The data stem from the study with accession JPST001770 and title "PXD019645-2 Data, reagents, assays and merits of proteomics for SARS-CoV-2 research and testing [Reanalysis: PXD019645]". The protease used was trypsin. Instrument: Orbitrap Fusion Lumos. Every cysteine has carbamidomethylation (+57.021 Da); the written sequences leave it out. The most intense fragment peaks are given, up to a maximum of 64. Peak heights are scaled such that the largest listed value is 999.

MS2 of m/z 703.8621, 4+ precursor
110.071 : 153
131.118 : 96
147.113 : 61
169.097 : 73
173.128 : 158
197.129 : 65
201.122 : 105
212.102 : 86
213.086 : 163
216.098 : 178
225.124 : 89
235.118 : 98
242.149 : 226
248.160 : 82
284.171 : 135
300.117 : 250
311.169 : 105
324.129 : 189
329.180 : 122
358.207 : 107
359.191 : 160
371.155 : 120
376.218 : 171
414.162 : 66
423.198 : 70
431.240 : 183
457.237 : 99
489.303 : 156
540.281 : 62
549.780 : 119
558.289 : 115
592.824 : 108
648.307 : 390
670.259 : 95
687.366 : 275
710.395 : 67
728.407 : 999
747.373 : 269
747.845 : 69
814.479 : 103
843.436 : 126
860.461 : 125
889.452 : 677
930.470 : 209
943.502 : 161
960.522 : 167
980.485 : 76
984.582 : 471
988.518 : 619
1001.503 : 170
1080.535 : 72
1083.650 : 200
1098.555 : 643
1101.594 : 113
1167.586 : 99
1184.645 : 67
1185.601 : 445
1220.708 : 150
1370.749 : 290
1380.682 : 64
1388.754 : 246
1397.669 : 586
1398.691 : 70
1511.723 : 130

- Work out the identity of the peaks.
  [(147.113, "y1 +K"), (284.171, "y2 +H"), (431.240, "y3 +F"), (728.407, "y6 +PTV"), (843.436, "y7 +D"), (930.470, "y8 +S"), (1001.503, "y9 +A"), (1098.555, "y10 +P"), (549.780, "y10^2"), (1397.669, "y13 +PDS"), (1511.723, "y14 +N"), (242.149, "b2 +LQ"), (889.452, "b8"), (988.518, "b9 +V"), (1101.594, "b10 +L"), (710.395, "y6-H2O"), (1080.535, "y10-H2O"), (1167.586, "y11-H2O"), (747.845, "y14-NH3^2"), (225.124, "b2-NH3"), (1184.645, "b11-H2O"), (592.824, "b11-H2O^2"), (960.522, "a9"), (169.097, "int PA"), (173.128, "int TV-CO"), (201.122, "int TV"), (212.102, "int NP"), (213.086, "int PD"), (235.118, "int PH"), (300.117, "int PDS"), (311.169, "int VNP"), (371.155, "int DSPA"), (414.162, "int NPDS"), (648.307, "int PHNLAD"), (110.071, "immonium H")]

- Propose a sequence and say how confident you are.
  LQPHNLADVLTVNPDSPASDPTVFHK
Match confidence: 0.99
Runners-up: n/a

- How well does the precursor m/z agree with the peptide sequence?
  Error in ppm: 0.0 (calculated m/z 703.8621).

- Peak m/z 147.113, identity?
  At m/z 147.113 the ion is y1, which denotes the last residue (K), charge 1+.

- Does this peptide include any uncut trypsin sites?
  Zero missed sites.

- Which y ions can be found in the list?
  y1, y2, y3, y6, y7, y8, y9, y10, y13 and y14.